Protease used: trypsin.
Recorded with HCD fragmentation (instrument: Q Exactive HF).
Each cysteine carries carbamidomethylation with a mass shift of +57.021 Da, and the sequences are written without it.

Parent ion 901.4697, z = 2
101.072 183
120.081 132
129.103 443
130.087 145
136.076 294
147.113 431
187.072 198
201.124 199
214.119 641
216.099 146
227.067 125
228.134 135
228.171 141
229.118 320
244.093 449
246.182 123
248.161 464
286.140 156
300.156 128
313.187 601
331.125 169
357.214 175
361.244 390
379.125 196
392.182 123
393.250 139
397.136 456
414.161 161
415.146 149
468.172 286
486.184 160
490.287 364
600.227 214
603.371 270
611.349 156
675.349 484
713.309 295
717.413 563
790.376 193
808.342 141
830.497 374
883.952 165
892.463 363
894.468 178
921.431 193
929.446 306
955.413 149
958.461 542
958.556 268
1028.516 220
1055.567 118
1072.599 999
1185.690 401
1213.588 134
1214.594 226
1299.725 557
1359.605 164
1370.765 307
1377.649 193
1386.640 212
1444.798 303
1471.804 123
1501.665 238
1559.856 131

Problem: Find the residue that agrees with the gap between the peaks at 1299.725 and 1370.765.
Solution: The interval measures 71.040 and matches alanine (A), residue mass 71.037.

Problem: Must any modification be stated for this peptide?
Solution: The answer is no.

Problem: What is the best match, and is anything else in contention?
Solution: QDSTANLNQLNLELTK
Est. probability: 99%

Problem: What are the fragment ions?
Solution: a1 (101.072); y1-H2O (129.103); y1-NH3 (130.087); y1 (147.113); a2 (216.099); b2-NH3 (227.067); internal NL (228.134); b2 (244.093); y2 (248.161); b3 (331.125); y3 (361.244); b4-H2O (414.161); b4-NH3 (415.146); b5-NH3 (486.184); y4 (490.287); b6-NH3 (600.227); y5 (603.371); b7-NH3 (713.309); y6 (717.413); y7 (830.497); p-H2O^2 (892.463); b9-NH3 (955.413); y8 (958.556); y9-NH3 (1055.567); y9 (1072.599); y10 (1185.690); y11 (1299.725); y12 (1370.765); y13 (1471.804)